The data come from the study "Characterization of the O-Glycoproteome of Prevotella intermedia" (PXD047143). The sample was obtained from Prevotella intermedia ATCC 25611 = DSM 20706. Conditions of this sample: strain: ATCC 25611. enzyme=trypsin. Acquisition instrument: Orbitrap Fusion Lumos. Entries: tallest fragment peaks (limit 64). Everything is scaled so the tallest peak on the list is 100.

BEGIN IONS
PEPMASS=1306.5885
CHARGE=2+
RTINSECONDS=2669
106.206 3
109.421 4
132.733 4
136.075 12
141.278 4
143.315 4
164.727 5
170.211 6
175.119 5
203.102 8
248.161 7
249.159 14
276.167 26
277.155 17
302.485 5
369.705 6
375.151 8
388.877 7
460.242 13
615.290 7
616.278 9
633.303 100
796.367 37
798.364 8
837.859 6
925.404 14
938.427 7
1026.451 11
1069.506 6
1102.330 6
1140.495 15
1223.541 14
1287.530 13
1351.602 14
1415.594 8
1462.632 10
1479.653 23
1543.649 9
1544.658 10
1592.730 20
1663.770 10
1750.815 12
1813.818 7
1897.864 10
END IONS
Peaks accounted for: 136.075 = immonium Y, 175.119 = y1, 203.102 = TT internal, 249.159 = a2, 276.167 = y2, 277.155 = b2, 375.151 = TTGD internal, 615.290 = y5-H2O, 616.278 = y5-NH3, 633.303 = y5, 796.367 = y6, 798.364 = b7, 925.404 = y7, 938.427 = b9-H2O, 1026.451 = y8, 1069.506 = b10, 1140.495 = y9, 1223.541 = y10-CH4SO, 1287.530 = y10, 1415.594 = y11, 1479.653 = y12-CH4SO, 1543.649 = y12, 1544.658 = y12 13C, 1592.730 = y13-CH4SO, 1663.770 = y14-CH4SO, 1750.815 = y15-CH4SO, 1897.864 = y16-CH4SO
Proposed sequence: YLTTGDFSALQQM[Oxidation]NTEYPMETR
Reliability: secure
Modifications: oxidation on M13 | Elemental formula: C112H170N28O40S2 | Calculated monoisotopic mass: 2611.1571 Da | Error: +2.1 ppm | Intensity explained: 79% | Precursor neutral mass: 2611.162 Da | Residues whose order the peaks leave open: Y1-L2, T3-F7, S8-L10, P18-E20